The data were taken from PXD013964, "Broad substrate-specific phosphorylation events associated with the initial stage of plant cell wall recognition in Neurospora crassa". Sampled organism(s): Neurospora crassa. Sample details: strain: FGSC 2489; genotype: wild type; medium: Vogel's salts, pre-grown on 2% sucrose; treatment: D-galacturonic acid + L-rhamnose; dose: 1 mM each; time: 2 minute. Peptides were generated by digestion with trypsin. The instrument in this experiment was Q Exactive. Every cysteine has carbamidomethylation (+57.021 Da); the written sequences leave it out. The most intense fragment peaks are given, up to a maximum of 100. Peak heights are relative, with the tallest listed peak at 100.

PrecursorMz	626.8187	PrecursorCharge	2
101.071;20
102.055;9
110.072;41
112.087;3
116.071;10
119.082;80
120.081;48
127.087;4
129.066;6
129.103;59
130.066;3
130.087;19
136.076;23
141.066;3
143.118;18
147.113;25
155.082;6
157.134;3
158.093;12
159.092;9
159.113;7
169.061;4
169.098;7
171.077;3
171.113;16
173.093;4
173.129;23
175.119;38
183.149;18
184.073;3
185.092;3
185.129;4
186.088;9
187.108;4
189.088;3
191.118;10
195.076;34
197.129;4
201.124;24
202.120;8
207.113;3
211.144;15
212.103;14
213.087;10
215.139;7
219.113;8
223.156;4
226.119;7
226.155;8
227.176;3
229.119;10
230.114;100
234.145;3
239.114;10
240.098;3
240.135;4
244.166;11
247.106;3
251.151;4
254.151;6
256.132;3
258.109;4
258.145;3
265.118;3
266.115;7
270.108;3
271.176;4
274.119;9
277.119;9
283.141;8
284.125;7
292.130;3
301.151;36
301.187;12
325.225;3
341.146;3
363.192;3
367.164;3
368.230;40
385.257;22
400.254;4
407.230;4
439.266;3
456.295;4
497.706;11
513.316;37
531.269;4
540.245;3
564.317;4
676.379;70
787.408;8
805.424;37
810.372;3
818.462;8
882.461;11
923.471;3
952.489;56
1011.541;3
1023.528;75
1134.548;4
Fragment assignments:
| m/z | ion |
|---|---|
| 175.119 | y1 |
| 385.257 | y3 |
| 456.295 | y4 |
| 513.316 | y5 |
| 676.379 | y6 |
| 805.424 | y7 |
| 952.489 | y8 |
| 1023.528 | y9 |
| 230.114 | b2 |
| 301.151 | b3 |
| 158.093 | y1-NH3 |
| 271.176 | y2-NH3 |
| 368.230 | y3-NH3 |
| 439.266 | y4-NH3 |
| 787.408 | y7-H2O |
| 212.103 | b2-H2O |
| 213.087 | b2-NH3 |
| 283.141 | b3-H2O |
| 284.125 | b3-NH3 |
| 202.120 | a2 |
| 129.066 | int(GA) |
| 169.098 | int(AP) |
| 183.149 | int(PI-CO) |
| 191.118 | int(AF-CO) |
| 211.144 | int(PI) |
| 219.113 | int(AF) |
| 226.119 | int(GAP) |
| 277.119 | int(FE) |
| 292.130 | int(YGA) |
| 101.071 | immonium Q |
| 102.055 | immonium E |
| 112.087 | immonium R-NH3 |
| 120.081 | immonium F |
| 136.076 | immonium Y |
Peptide candidates:
#1 TQAFEYGAPIR | 0.99
Monoisotopic mass: 1251.6248 Da | Error: -1.5 ppm | Species: Neurospora crassa